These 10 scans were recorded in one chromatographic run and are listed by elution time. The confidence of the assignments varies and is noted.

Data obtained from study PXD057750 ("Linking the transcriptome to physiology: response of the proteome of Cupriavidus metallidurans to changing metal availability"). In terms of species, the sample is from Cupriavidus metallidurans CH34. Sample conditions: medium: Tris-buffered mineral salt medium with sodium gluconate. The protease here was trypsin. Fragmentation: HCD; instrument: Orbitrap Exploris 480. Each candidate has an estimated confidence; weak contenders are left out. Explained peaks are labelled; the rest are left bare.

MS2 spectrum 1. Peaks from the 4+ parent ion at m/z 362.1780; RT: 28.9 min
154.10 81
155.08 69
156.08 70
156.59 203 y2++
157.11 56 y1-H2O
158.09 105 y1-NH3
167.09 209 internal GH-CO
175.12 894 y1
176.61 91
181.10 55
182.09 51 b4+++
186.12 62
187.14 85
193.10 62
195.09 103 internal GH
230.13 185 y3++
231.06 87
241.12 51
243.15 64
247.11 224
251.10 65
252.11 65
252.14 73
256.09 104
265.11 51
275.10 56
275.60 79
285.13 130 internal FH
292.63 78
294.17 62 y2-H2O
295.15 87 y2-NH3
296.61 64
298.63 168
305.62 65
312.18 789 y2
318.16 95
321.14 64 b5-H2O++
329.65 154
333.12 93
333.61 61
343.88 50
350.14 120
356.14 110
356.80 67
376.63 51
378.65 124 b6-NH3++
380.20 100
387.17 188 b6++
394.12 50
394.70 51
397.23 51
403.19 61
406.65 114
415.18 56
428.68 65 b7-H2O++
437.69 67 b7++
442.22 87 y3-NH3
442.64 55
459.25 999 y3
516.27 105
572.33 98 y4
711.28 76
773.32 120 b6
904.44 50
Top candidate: K(+58.01)GHYDNTIFHR, low

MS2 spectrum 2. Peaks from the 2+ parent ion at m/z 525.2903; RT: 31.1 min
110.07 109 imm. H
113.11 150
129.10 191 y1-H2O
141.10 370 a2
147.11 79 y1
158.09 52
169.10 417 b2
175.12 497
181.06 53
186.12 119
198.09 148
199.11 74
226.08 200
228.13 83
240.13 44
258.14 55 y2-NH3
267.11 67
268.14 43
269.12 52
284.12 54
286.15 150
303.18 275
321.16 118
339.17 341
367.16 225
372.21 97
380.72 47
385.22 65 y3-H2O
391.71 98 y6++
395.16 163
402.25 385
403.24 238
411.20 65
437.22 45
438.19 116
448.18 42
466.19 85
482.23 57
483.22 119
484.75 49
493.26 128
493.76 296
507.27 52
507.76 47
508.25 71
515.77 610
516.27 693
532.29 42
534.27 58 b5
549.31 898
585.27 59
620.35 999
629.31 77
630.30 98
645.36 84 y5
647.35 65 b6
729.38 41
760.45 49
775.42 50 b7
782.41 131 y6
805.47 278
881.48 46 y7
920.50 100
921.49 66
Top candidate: PAVHELQQK, fairly high

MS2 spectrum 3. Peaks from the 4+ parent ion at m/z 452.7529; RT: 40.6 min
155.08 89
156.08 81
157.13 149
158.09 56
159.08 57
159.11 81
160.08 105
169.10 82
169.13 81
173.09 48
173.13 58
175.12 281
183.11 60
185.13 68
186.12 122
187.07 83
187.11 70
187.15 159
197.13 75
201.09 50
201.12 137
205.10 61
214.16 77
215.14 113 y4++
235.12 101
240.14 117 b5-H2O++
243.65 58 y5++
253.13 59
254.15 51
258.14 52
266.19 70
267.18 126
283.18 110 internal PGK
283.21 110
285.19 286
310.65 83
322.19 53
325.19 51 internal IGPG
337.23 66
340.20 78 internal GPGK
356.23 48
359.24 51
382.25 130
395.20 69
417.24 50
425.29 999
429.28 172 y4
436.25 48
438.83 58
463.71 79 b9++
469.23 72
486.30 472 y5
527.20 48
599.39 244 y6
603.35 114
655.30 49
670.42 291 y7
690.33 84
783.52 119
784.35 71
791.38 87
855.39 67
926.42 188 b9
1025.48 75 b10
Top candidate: AAEKPDQGEVLAIGPGKK, fairly high

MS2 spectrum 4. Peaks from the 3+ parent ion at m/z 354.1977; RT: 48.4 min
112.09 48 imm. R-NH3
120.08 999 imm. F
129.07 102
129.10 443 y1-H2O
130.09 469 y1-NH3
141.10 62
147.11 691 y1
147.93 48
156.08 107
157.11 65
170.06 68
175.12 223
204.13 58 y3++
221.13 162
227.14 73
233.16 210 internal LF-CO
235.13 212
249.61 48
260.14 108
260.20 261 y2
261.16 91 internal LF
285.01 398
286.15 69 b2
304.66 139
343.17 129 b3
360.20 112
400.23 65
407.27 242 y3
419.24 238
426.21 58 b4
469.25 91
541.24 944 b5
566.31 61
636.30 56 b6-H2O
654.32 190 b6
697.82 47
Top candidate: REGT(-18.01)DLFLK, medium or REGTD(-18.01)LFLK, very low
Positional isomers that this scan does not fully resolve.

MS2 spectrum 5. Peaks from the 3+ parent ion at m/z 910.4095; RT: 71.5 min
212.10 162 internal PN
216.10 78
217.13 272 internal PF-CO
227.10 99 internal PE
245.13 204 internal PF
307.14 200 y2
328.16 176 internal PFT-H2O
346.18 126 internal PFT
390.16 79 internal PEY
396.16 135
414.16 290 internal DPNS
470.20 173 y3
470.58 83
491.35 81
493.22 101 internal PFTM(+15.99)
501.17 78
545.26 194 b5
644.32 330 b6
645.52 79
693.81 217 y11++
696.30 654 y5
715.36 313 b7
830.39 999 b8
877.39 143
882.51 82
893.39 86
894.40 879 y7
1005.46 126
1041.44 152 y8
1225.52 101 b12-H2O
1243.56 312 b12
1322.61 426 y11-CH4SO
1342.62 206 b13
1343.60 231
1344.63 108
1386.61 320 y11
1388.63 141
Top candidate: KTDAEVADPNSDVPFTM(+15.99)PTPEYC(+57.02)K via the M+1 peak, fairly high

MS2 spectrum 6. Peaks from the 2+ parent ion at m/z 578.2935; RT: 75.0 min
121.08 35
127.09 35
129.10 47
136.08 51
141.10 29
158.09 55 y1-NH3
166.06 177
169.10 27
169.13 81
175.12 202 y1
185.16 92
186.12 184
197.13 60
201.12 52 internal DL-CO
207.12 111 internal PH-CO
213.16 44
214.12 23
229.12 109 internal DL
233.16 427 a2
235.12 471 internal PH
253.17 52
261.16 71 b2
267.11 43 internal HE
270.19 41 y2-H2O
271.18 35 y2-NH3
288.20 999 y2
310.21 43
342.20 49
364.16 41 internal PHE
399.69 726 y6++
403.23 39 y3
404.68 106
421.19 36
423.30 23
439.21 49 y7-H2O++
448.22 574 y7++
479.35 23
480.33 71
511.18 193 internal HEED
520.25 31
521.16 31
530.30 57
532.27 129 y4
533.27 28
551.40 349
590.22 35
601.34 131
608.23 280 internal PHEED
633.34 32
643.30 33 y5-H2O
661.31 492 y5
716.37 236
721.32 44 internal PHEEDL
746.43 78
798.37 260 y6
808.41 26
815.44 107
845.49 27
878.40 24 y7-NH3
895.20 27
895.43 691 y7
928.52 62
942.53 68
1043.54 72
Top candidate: FLPHEEDLR, high

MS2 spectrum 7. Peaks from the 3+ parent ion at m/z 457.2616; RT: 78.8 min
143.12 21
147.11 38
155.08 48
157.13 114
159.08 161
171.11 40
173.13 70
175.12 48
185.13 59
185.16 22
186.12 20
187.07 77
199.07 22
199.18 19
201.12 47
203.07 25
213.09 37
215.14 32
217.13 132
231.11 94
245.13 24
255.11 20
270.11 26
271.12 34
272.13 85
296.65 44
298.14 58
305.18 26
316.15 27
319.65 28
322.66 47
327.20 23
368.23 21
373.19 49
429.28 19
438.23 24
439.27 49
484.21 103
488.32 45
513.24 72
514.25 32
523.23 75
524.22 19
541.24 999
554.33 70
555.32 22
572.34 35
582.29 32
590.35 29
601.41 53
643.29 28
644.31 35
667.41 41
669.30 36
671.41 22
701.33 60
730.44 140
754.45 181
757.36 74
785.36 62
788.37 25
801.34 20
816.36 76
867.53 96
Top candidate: not identified

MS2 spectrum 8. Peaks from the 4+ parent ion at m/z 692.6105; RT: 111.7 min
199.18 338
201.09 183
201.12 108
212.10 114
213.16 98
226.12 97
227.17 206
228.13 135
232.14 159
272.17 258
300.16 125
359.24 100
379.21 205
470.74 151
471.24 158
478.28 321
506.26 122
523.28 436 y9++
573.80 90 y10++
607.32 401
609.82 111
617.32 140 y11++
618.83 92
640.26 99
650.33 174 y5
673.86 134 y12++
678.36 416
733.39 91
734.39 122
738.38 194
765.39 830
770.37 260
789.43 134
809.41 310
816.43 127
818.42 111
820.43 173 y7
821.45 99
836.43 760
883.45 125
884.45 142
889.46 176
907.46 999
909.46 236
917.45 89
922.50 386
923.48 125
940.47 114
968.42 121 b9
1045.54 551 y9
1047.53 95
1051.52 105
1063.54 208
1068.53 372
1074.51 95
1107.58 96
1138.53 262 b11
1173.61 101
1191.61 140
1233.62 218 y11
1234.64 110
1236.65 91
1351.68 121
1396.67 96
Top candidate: SDIPHVM(+15.99)N(+0.98)GLGVAIISTPQGLMTDRK, fairly high

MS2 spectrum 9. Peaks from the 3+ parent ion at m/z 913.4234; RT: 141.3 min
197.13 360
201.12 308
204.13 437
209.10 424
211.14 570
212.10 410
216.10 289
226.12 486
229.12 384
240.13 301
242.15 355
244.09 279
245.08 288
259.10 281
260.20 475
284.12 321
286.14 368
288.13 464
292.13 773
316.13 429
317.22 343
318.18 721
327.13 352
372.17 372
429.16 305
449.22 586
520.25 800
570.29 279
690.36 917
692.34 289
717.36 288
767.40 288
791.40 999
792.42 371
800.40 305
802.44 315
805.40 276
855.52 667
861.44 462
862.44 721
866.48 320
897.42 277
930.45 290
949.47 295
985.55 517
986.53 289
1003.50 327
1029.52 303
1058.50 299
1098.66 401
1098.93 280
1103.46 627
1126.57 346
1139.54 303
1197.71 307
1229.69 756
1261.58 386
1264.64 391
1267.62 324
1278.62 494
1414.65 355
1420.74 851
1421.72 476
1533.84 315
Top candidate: no confident match

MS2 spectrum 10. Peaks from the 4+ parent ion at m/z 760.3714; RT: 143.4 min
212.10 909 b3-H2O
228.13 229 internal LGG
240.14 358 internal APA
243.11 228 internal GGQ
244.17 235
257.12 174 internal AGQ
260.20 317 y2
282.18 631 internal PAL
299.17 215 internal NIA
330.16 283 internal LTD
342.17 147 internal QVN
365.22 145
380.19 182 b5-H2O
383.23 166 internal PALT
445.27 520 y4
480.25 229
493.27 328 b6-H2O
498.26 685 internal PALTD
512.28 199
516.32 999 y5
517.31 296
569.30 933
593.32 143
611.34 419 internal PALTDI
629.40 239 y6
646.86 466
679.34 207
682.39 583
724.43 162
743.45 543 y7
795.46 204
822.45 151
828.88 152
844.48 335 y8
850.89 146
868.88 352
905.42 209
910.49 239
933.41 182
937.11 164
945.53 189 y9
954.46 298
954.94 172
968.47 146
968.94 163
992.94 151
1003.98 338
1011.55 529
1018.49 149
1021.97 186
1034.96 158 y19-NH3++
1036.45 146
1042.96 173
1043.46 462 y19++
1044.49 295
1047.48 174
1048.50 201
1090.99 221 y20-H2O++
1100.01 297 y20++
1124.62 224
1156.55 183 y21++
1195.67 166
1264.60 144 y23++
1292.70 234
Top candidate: GTAPALTDILGGQVNLMC(+57.02)DQTTNIAGQLK plus a calcium ion in place of two protons (+37.947 Da), site not determined, low